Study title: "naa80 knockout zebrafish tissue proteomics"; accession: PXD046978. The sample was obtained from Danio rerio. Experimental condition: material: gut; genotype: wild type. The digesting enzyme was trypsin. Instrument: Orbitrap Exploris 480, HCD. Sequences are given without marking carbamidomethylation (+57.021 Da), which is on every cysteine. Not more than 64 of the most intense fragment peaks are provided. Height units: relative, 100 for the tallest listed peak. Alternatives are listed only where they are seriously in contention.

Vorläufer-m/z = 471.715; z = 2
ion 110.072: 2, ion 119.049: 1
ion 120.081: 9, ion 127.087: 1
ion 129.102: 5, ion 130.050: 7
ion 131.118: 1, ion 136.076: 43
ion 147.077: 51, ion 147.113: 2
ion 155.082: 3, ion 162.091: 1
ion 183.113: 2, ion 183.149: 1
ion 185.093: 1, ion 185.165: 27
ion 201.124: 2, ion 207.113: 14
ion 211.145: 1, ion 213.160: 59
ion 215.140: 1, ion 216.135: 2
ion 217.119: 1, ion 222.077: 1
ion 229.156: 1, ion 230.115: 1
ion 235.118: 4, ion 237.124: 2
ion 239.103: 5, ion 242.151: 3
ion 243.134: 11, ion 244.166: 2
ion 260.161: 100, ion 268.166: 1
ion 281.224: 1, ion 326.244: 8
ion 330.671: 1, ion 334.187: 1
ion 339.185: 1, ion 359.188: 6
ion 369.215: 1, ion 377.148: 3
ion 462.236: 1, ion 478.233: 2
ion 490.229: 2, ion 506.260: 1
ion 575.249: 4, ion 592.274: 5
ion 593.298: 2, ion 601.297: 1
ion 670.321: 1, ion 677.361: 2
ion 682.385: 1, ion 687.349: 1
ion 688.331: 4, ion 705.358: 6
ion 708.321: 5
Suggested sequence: SFDSFPDK (prob. 80%); something else (prob. 20%)
Fragment matches:
mz,ion
120.081,immonium F
129.102,y1-H2O
147.113,y1
207.113,a2
359.188,y3
506.260,y4
593.298,y5
708.321,y6